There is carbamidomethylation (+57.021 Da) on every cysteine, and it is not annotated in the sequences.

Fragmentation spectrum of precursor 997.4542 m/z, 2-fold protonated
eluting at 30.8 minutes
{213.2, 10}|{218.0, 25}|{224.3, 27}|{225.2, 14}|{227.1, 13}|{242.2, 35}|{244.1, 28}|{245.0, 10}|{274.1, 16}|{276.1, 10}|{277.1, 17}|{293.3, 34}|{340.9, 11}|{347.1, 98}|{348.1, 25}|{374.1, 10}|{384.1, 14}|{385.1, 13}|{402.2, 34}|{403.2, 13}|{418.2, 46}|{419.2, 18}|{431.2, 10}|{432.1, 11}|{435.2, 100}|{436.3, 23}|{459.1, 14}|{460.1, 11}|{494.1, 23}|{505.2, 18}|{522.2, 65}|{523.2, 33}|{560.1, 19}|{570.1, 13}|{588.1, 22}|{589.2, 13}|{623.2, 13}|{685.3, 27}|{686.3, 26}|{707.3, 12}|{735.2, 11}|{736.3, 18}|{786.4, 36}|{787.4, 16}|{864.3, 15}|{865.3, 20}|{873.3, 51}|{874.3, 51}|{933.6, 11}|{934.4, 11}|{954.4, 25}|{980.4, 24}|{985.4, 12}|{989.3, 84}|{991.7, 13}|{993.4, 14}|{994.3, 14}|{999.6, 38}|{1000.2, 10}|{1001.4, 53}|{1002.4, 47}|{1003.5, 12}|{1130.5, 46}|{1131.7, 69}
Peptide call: KLCGEFEEQSTYSPYR
Assignment confidence: about even, 50%
Competing matches: KICGEFEEQSTYSPYR (about even, 50%)
These differ only by I and L, which have the same mass.
Neutral mass: 1992.894 Da
Marked peaks for the first candidate: 435.2 (y3); 522.2 (y4); 685.3 (y5); 786.4 (y6); 873.3 (y7); 1001.4 (y8); 1130.5 (y9); 933.6 (y15(2+)); 242.2 (b2); 402.2 (b3); 459.1 (b4); 588.1 (b5); 735.2 (b6); 864.3 (b7); 993.4 (b8); 418.2 (y3-NH3); 505.2 (y4-NH3); 384.1 (b3-H2O); 570.1 (b5-H2O); 374.1 (a3); 431.2 (a4); 707.3 (a6); 403.2 (b3+i); 419.2 (y3-NH3+i); 436.3 (y3+i); 787.4 (y6+i)

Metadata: Sample origin: Bacillus subtilis subsp. subtilis NCIB 3610 = ATCC 6051 = DSM 10. Experimental condition: strain: NCIB 3610; material: pellicle biofilm cells; time: 28 h. Protein digestion was performed with trypsin. Precursors were fragmented using HCD. MS2 resolution: low (0.5 m/z tolerance).